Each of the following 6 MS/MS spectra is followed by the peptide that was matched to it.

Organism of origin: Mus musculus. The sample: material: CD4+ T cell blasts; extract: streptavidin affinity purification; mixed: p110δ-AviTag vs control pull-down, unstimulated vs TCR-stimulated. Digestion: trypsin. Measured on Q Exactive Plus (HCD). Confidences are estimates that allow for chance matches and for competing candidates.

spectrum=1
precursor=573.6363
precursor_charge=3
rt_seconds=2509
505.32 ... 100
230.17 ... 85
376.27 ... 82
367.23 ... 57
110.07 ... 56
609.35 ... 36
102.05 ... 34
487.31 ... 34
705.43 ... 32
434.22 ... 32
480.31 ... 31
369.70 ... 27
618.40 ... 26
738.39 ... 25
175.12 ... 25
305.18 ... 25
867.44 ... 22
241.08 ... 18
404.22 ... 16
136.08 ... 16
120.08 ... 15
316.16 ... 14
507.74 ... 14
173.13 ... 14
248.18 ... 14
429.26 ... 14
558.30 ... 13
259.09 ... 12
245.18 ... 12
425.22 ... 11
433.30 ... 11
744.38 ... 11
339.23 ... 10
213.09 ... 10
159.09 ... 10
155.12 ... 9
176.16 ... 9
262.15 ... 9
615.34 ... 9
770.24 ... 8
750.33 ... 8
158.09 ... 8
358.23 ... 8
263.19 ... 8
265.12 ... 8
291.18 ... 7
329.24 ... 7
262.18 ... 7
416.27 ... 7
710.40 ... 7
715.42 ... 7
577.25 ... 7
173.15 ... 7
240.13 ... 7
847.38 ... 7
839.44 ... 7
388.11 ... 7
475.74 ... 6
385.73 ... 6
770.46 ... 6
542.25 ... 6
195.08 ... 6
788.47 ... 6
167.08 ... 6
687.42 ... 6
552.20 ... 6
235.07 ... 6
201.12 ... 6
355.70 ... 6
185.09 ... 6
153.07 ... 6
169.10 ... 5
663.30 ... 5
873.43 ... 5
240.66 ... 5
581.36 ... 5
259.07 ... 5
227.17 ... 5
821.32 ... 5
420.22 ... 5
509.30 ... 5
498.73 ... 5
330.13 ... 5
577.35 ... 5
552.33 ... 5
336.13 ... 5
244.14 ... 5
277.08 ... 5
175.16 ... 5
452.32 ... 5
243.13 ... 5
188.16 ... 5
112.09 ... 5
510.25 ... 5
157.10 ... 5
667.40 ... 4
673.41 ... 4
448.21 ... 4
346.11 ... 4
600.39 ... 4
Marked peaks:
- 505.32: y2
- 230.17: whole tag
- 376.27: y1
- 367.23: b1
- 110.07: imm. H
- 609.35: b3
- 102.05: imm. E
- 487.31: y2-H2O
- 705.43: y4
- 434.22: b5²⁺
- 480.31: b2
- 369.70: b4²⁺
- 618.40: y3
- 738.39: b4
- 305.18: b3²⁺
- 867.44: b5
- 241.08: EE-H2O internal
- 507.74: b6²⁺
- 173.13: SL-CO internal
- 259.09: EE internal
- 425.22: b5-H2O²⁺
- 339.23: a1
- 710.40: a4
- 839.44: a5
- 542.25: b7-H2O²⁺
- 788.47: y5-CH4SO
- 687.42: y4-H2O
- 235.07: M(ox)S internal
- 201.12: SL internal
- 240.66: b2²⁺
- 581.36: a3
- 259.07: EM(ox)-H2O internal
- 498.73: b6-H2O²⁺
- 277.08: EM(ox) internal
- 452.32: a2
- 243.13: LE internal
- 600.39: y3-H2O
First choice: (tmt)-HLEEEM(ox)SLEK(tmt)
Certainty: confident
Mass error: -5.3 ppm
Share of listed intensity explained: 64%
Bond coverage: 9 of 9
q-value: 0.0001
Protein: Synaptojanin-1 (Synj1, Q8CHC4)

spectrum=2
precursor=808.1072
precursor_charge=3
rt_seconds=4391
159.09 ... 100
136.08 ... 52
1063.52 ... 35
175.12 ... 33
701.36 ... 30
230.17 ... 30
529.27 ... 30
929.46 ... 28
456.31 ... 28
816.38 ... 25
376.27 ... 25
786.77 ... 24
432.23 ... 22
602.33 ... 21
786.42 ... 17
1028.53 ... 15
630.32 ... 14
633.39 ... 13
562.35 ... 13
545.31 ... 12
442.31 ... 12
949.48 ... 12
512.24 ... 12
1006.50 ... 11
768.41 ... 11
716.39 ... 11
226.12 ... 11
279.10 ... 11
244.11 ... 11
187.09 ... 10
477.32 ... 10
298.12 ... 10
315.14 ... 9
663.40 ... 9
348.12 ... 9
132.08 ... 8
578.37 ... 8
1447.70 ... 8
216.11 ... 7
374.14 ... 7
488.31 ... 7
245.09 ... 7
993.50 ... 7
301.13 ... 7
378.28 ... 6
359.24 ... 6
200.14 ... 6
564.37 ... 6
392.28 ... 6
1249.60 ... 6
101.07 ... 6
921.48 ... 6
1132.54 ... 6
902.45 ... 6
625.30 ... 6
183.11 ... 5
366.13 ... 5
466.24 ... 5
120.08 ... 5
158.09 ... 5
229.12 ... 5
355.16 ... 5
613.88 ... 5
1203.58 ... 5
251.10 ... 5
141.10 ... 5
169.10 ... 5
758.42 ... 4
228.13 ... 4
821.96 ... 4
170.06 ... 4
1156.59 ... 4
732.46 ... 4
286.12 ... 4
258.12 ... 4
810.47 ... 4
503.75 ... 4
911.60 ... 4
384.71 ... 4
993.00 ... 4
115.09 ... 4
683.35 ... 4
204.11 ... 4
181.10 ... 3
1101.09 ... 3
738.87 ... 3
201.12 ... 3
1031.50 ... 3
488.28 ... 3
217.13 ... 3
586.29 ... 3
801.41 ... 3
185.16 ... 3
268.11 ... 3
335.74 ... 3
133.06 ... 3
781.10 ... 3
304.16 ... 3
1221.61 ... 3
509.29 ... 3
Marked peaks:
- 175.12: y1
- 230.17: whole tag
- 786.77: p-CH4SO³⁺
- 716.39: y6
- 1447.70: y13
- 488.31: b4²⁺
- 359.24: y3
- 101.07: imm. Q
- 1132.54: y10
- 902.45: y8
- 120.08: imm. F
- 158.09: y1-NH3
- 1203.58: y11
- 911.60: b4-CH4SO
- 1031.50: y9
- 488.28: y4
First choice: (tmt)-M(ox)K(tmt)LQPFATEADVEEALR
Certainty: probable
Mass error: +0.8 ppm
Share of listed intensity explained: 16%
Bond coverage: 9 of 16
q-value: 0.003
Protein: DNA replication licensing factor MCM5 (Mcm5, P49718)

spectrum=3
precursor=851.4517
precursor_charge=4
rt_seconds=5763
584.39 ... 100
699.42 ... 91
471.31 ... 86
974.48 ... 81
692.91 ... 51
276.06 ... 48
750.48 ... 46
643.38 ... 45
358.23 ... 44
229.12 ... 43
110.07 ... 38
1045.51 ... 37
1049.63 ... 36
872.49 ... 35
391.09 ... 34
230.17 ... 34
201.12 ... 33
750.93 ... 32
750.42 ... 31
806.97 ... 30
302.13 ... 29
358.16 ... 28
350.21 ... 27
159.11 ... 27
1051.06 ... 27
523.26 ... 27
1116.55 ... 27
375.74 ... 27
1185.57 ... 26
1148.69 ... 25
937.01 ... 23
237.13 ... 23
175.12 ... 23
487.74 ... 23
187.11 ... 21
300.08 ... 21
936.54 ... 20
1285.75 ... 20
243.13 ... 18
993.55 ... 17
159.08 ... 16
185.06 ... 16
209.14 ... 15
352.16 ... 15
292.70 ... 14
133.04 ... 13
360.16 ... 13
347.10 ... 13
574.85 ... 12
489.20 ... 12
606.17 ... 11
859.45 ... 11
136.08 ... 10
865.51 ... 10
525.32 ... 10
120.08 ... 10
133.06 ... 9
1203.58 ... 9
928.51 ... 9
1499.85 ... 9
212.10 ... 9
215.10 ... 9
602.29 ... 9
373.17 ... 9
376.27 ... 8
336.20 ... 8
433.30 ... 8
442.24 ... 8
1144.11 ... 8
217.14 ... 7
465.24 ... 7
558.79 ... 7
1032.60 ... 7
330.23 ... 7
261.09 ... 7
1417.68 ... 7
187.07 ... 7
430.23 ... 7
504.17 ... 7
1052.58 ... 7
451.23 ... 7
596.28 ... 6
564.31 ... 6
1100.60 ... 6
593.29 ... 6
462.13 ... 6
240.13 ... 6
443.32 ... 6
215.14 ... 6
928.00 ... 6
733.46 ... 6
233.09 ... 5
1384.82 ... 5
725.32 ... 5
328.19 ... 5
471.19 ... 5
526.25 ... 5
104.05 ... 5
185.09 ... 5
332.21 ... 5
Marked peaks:
- 584.39: b3
- 699.42: b4
- 471.31: b2
- 974.48: b6
- 692.91: y10²⁺
- 276.06: DC(cam) internal
- 750.48: y4
- 643.38: y9²⁺
- 358.23: b1
- 229.12: LD internal
- 110.07: imm. H
- 1045.51: b7
- 1049.63: y7
- 872.49: y13²⁺
- 391.09: DC(cam)D internal
- 230.17: whole tag
- 201.12: LD-CO internal
- 750.93: y11²⁺ isotope
- 750.42: y11²⁺
- 806.97: y12²⁺
- 302.13: SVD internal
- 358.16: DLE internal
- 350.21: HVL internal
- 159.11: SV-CO internal
- 1051.06: y16²⁺
- 1116.55: b8
- 375.74: y4²⁺
- 1185.57: b9-H2O
- 1148.69: y8
- 937.01: y14²⁺
- 237.13: VH internal
- 175.12: y1
- 187.11: SV internal
- 936.54: y6
- 1285.75: y9
- 243.13: LE internal
- 993.55: y15²⁺
- 159.08: AS internal
- 209.14: VH-CO internal
- 352.16: DVH internal
- 133.04: imm. C(cam)
- 360.16: MID internal
- 347.10: C(cam)DA internal
- 574.85: y8²⁺
- 489.20: DLEM internal
- 859.45: b5
- 865.51: y5
- 525.32: y7²⁺
- 120.08: imm. F
- 1203.58: b9
- 928.51: y14-NH3²⁺
- 1499.85: y11
- 215.10: VD internal
- 373.17: ASVD internal
- 336.20: VHV internal
- 1144.11: y18²⁺
- 465.24: IDVH internal
- 1032.60: y7-NH3
- 330.23: a1
- 261.09: EM internal
- 1417.68: b11
- 187.07: DA internal
- 504.17: LDC(cam)D internal
- 451.23: DVHV internal
- 1100.60: y17²⁺
- 462.13: DC(cam)DA internal
- 443.32: a2
- 215.14: LE-CO internal
- 928.00: y14-H2O²⁺
- 733.46: y4-NH3
- 233.09: EM-CO internal
- 1384.82: y10
- 328.19: VDL internal
- 104.05: imm. M
First choice: (tmt)-QLLDC(cam)DAASVDLEMIDVHVLADAFK(tmt)R
Certainty: confident
Mass error: +1.4 ppm
Share of listed intensity explained: 87%
Bond coverage: 23 of 25
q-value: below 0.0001
Protein: Phosphatidylinositol 3-kinase regulatory subunit alpha (Pik3r1, P26450)

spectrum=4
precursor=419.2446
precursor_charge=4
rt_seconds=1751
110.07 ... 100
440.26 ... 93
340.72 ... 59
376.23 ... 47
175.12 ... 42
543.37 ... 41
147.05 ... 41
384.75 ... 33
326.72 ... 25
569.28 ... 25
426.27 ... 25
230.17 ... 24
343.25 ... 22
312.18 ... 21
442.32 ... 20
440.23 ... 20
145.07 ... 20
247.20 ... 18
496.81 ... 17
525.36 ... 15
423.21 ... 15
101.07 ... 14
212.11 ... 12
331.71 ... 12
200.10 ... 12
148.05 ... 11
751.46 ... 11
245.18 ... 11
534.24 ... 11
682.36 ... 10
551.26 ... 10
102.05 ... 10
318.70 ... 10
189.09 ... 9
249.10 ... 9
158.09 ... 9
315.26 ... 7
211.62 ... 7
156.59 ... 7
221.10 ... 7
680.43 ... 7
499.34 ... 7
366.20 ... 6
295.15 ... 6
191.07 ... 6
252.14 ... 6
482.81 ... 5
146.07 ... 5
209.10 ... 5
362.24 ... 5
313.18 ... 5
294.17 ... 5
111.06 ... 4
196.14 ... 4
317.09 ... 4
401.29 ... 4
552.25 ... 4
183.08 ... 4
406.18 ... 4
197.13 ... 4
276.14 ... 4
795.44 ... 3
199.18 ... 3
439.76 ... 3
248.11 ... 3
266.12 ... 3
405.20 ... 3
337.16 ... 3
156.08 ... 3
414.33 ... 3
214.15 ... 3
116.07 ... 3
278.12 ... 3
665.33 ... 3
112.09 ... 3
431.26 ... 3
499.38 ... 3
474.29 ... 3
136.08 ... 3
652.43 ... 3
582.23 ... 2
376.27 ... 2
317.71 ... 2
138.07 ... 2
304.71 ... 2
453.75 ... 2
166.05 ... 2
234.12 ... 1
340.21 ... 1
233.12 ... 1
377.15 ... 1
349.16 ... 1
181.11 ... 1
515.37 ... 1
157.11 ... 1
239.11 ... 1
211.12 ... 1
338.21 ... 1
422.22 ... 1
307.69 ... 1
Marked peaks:
- 110.07: imm. H
- 440.26: b6²⁺
- 340.72: b4²⁺
- 376.23: b5²⁺
- 175.12: y1
- 543.37: b3
- 569.28: y4
- 426.27: AQLL internal
- 230.17: whole tag
- 343.25: b1
- 312.18: y2
- 442.32: b2
- 440.23: y3
- 496.81: b7²⁺
- 525.36: b3-H2O
- 423.21: y3-NH3
- 101.07: imm. Q
- 212.11: y3-NH3²⁺
- 331.71: b4-H2O²⁺
- 200.10: AQ internal
- 751.46: b5
- 682.36: y5
- 551.26: y4-H2O
- 102.05: imm. E
- 158.09: y1-NH3
- 315.26: a1
- 156.59: y2²⁺
- 221.10: TH-H2O internal
- 680.43: b4
- 295.15: y2-NH3
- 209.10: HA internal
- 313.18: AQL internal
- 294.17: y2-H2O
- 552.25: y4-NH3
- 276.14: y4-H2O²⁺
- 795.44: y6
- 266.12: QH internal
- 337.16: HAQ internal
- 414.33: a2
- 665.33: y5-NH3
- 112.09: imm. R-NH3
- 431.26: b6-H2O²⁺
- 652.43: a4
- 453.75: y7-NH3²⁺
- 181.11: HA-CO internal
- 515.37: a3
- 157.11: y1-H2O
- 239.11: TH internal
- 211.12: TH-CO internal
- 422.22: y3-H2O
First choice: (tmt)-IVTHAQLLEQHR
Certainty: confident
Mass error: -4.9 ppm
Share of listed intensity explained: 70%
Bond coverage: 11 of 11
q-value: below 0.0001
Protein: Multifunctional protein CAD (Cad, B2RQC6)

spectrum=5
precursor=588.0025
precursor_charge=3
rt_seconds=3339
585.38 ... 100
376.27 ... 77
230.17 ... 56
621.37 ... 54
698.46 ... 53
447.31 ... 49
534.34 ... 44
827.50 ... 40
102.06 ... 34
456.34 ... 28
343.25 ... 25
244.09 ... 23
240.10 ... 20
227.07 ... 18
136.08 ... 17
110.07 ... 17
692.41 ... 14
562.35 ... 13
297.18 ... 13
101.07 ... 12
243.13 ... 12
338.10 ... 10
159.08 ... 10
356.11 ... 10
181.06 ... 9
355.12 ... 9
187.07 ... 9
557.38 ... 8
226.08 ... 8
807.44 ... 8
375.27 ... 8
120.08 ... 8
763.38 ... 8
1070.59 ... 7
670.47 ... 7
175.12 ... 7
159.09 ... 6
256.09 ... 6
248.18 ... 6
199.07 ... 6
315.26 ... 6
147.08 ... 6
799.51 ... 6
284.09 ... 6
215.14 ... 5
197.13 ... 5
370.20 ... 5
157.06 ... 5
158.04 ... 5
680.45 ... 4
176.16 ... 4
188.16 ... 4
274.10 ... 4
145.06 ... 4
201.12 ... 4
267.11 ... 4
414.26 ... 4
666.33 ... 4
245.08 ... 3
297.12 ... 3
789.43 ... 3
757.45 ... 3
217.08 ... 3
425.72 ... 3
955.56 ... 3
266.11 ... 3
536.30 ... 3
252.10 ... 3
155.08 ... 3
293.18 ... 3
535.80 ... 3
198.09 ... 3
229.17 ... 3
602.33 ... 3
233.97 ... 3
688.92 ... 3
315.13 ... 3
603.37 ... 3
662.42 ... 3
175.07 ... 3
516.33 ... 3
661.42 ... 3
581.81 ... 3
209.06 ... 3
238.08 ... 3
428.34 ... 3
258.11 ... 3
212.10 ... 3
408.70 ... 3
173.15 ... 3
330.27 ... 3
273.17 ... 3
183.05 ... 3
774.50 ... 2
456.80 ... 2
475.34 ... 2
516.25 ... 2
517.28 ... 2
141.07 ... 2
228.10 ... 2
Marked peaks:
- 585.38: b3
- 376.27: y1
- 230.17: whole tag
- 621.37: y4
- 698.46: b4
- 447.31: y2
- 534.34: y3
- 827.50: b5
- 102.06: imm. E
- 456.34: b2
- 343.25: b1
- 244.09: QD internal
- 240.10: EQ-H2O internal
- 692.41: y5
- 101.07: imm. Q
- 243.13: LE internal
- 159.08: AS internal
- 187.07: DA internal
- 557.38: a3
- 807.44: y6
- 1070.59: b7
- 670.47: a4
- 256.09: DAS-H2O internal
- 315.26: a1
- 147.08: SS-CO internal
- 799.51: a5
- 215.14: LE-CO internal
- 157.06: SS-H2O internal
- 680.45: b4-H2O
- 274.10: DAS internal
- 789.43: y6-H2O
- 955.56: b6
- 315.13: QDA internal
- 603.37: y4-H2O
- 175.07: SS internal
- 516.33: y3-H2O
- 428.34: a2
- 258.11: EQ internal
- 141.07: AS-H2O internal
First choice: (tmt)-LLELEQDASSAK(tmt)
Certainty: confident
Mass error: -3.9 ppm
Share of listed intensity explained: 71%
Bond coverage: 11 of 11
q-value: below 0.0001
Protein: Wings apart-like protein homolog (Wapl, Q65Z40)

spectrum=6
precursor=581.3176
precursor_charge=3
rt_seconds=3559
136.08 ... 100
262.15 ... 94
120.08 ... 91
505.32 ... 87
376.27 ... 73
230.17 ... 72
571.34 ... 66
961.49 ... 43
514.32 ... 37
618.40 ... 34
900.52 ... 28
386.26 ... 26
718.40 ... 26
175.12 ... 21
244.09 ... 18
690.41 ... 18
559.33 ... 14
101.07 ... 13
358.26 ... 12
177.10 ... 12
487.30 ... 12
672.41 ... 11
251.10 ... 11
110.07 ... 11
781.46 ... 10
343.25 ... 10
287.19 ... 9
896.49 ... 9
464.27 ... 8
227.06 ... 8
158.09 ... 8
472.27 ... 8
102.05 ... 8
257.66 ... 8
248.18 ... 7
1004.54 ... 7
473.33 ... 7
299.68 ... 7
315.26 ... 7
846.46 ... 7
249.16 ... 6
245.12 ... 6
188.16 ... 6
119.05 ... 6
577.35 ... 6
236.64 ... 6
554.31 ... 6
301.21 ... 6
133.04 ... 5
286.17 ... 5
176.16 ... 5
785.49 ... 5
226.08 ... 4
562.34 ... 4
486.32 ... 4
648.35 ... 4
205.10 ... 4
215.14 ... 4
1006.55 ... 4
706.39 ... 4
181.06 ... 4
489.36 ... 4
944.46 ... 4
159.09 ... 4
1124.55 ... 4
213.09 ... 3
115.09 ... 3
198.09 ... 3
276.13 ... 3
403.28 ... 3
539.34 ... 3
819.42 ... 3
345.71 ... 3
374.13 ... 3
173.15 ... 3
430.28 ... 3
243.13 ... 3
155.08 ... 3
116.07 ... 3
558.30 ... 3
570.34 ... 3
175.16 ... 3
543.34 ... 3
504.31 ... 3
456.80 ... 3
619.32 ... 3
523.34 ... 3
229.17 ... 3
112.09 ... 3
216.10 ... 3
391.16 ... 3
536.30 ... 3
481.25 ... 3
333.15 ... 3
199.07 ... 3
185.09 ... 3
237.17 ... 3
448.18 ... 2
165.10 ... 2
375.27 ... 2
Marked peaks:
- 136.08: imm. Y
- 120.08: imm. F
- 505.32: y2
- 376.27: y1
- 230.17: whole tag
- 571.34: b4
- 961.49: b7
- 514.32: b3
- 618.40: y3
- 386.26: b2
- 718.40: b5
- 244.09: QD internal
- 690.41: a5
- 101.07: imm. Q
- 358.26: a2
- 177.10: GF-CO internal
- 487.30: y2-H2O
- 781.46: y4
- 287.19: b1
- 896.49: y5
- 102.05: imm. E
- 846.46: b6
- 554.31: b4-NH3
- 486.32: a3
- 205.10: GF internal
- 215.14: IE-CO internal
- 944.46: b7-NH3
- 1124.55: b8
- 276.13: FQ internal
- 243.13: IE internal
- 543.34: a4
- 216.10: QD-CO internal
- 391.16: FQD internal
- 333.15: QGF internal
- 448.18: GFQD internal
First choice: (tmt)-GVQGFQDYIEK(tmt)
Certainty: confident
Mass error: -8.2 ppm
Share of listed intensity explained: 65%
Bond coverage: 10 of 10
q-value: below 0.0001
Protein: Constitutive coactivator of PPAR-gamma-like protein 1 (FAM120A, Q6A0A9)